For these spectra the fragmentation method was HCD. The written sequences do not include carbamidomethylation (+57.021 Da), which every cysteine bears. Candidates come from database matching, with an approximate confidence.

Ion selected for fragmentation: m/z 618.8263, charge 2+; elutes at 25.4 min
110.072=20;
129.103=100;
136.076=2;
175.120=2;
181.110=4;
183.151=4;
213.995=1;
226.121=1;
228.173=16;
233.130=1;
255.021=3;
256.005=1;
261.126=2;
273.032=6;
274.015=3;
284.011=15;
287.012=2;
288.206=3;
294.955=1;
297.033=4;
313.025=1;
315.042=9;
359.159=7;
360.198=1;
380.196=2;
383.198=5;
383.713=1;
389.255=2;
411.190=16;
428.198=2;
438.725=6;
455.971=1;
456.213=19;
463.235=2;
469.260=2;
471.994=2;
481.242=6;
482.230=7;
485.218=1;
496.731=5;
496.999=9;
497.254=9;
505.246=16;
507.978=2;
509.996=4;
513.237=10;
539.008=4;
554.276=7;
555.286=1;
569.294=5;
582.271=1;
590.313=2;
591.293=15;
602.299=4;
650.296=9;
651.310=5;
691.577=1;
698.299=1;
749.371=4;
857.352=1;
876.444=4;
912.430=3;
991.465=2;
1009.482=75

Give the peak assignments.
imm(H)	110.072
imm(Y)	136.076
internal PQ	226.121
b(2)	228.173
internal PY-CO	233.130
internal PY	261.126
y(3)	359.159
internal PYV	360.198
internal GPPQ	380.196
y(4)	456.213
y(9)-NH3^2+	496.731
internal PYVH	497.254
y(9)^2+	505.246
y(5)	513.237
internal PYVHG	554.276
y(10)^2+	569.294
y(6)	650.296
y(7)	749.371
y(8)	912.430
y(9)-H2O	991.465
y(9)	1009.482

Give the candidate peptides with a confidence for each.
VKPYVHGPPQD
Confidence: 0.99

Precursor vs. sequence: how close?
Compared with the calculated m/z (618.8222), the error amounts to +6.6 ppm.